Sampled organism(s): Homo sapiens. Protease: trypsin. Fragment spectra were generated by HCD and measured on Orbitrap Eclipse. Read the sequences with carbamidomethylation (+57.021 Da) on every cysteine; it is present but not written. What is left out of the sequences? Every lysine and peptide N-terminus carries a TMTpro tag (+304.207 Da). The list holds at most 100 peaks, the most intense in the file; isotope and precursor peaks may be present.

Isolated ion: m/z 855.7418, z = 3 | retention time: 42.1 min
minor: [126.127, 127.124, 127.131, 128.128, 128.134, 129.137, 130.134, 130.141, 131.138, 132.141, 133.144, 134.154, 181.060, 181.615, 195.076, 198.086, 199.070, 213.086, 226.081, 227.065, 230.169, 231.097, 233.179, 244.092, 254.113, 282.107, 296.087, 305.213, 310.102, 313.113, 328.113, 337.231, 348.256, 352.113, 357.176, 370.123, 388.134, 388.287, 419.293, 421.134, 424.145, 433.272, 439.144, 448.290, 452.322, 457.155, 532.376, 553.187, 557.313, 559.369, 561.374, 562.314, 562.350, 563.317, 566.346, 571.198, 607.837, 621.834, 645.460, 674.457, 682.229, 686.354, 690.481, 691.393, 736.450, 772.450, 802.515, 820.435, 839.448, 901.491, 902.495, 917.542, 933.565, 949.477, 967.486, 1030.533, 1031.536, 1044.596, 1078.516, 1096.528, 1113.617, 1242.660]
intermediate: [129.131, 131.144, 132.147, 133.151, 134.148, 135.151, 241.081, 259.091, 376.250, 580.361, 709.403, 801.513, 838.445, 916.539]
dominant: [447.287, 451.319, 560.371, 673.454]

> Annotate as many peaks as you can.
451.319: y1 +K; 580.361: y2 +E; 709.403: y3 +E; 838.445: y4 +E; 967.486: y5 +E; 1096.528: y6 +E; 376.250: b1 +A; 447.287: b2 +A; 560.371: b3 +L; 673.454: b4 +I; 801.513: b5 +Q; 916.539: b6 +D; 1044.596: b7 +Q; 562.350: y2-H2O; 691.393: y3-H2O; 820.435: y4-H2O; 949.477: y5-H2O; 1078.516: y6-H2O; 1113.617: b8-H3PO4; 1242.660: b9-H3PO4; 348.256: a1; 419.293: a2; 532.376: a3; 645.460: a4; 231.097: EE-CO internal; 241.081: EE-H2O internal; 244.092: QD internal; 259.091: EE internal; 357.176: IQD internal; 370.123: EEE-H2O internal; 388.134: EEE internal; 305.213: whole tag; 126.127: reporter; 127.124: reporter; 127.131: reporter; 128.128: reporter; 128.134: reporter; 129.131: reporter; 129.137: reporter; 130.134: reporter; 130.141: reporter; 131.138: reporter; 131.144: reporter; 132.141: reporter; 132.147: reporter; 133.144: reporter; 133.151: reporter; 134.148: reporter; 134.154: reporter; 135.151: reporter; 448.290: b2 M+1; 452.322: y1 M+1; 561.374: b3 M+1; 674.457: b4 M+1; 802.515: b5 M+1; 839.448: y4 M+1; 917.542: b6 M+1

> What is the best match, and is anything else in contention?
AALIQDQS[Phospho]EEEEEEEK - very strong

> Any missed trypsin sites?
Zero missed sites.

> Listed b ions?
b1, b2, b3, b4, b5, b6 and b7.

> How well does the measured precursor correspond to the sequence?
The theoretical value, m/z 855.7415, yields a relative error of +0.3 ppm.

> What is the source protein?
ATP-binding cassette sub-family F member 1 (ABCF1, Q8NE71), residues 133 to 148.